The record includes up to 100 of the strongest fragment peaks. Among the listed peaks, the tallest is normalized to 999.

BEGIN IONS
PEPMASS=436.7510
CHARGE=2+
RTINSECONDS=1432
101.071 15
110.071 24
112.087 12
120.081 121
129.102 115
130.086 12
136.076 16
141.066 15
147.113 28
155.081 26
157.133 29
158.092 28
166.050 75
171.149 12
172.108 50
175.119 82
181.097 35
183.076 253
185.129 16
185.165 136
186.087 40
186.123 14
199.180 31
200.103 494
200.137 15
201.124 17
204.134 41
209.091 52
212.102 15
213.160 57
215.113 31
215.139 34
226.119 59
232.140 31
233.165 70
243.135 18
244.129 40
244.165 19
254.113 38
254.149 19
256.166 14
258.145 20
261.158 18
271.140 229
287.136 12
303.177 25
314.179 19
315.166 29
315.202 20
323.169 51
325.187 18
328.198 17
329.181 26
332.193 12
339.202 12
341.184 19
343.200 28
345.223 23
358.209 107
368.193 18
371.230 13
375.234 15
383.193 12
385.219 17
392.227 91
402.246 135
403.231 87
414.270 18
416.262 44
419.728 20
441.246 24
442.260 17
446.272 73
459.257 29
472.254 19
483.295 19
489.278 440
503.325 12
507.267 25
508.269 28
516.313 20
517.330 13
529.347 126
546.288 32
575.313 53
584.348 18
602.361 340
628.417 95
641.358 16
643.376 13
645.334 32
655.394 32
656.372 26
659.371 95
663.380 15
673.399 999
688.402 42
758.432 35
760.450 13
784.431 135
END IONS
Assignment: AQALSGLGR
Reliability: very high, 99%
Mods: none; Chemical formula: C36H65N13O12; Precursor error: -0.1 ppm; Observed mass: 871.487 Da
Identified fragments:
y7	673.399
b2	200.103
y5	489.278
y6	602.361
b2-NH3	183.076
b3	271.140
y4	402.246
y8-NH3	784.431
y8-H2O++	392.227
y1	175.119
a2	172.108
b3-NH3	254.113
y7-H2O	655.394
y2	232.140
y2-NH3	215.113
SGLG internal	315.166
AL-CO internal	157.133
y1-NH3	158.092
y7-NH3	656.372
ALSG internal	329.181
y3	345.223
LSG internal	258.145
y5-NH3	472.254
y6-H2O	584.348
y3-NH3	328.198
y4-NH3	385.219
LS internal	201.124
b7	641.358
AL internal	185.129
Q immonium	101.071
LSGL internal	371.230
R-NH3 immonium	112.087

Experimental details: Experimental condition: run type: standard. Peptides were fragmented with HCD. Sample: chemically synthesised peptides.